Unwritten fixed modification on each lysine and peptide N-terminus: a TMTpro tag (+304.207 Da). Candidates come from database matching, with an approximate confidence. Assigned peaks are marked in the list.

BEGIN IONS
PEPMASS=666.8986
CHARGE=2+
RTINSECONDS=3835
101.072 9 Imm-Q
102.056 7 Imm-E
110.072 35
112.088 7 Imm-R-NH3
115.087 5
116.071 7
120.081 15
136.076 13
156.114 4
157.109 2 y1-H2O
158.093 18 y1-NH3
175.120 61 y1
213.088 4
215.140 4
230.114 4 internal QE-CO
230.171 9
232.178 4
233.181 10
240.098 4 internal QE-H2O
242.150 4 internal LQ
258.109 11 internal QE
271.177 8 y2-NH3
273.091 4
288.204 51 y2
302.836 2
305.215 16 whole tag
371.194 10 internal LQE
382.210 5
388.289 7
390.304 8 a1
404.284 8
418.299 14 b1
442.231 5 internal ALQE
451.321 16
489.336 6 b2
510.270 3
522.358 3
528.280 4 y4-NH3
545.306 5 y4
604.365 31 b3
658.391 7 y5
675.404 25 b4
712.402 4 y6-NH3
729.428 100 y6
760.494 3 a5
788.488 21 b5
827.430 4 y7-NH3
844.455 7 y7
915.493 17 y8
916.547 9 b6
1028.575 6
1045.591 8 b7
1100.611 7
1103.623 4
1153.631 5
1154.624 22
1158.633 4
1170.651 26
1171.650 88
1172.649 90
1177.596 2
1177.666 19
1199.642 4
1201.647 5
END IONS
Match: LADALQELR - almost certain, 99%
Molecular formula: C52[13C]7H102N14[15N]2O18 | Theoretical neutral mass: 1331.7734 Da | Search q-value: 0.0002 | Protein match: Prelamin-A/C (Lmna, P48678) | Location: 241-249 | Taxon: Mus musculus | Observed mass: 1331.783 Da

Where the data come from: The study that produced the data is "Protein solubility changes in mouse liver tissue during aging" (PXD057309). Sampled organism(s): Mus musculus. Sample details: run type: fraction series; material: liver; fraction: 40. Digest: trypsin. Spectra from Orbitrap Exploris 480, fragmentation method HCD.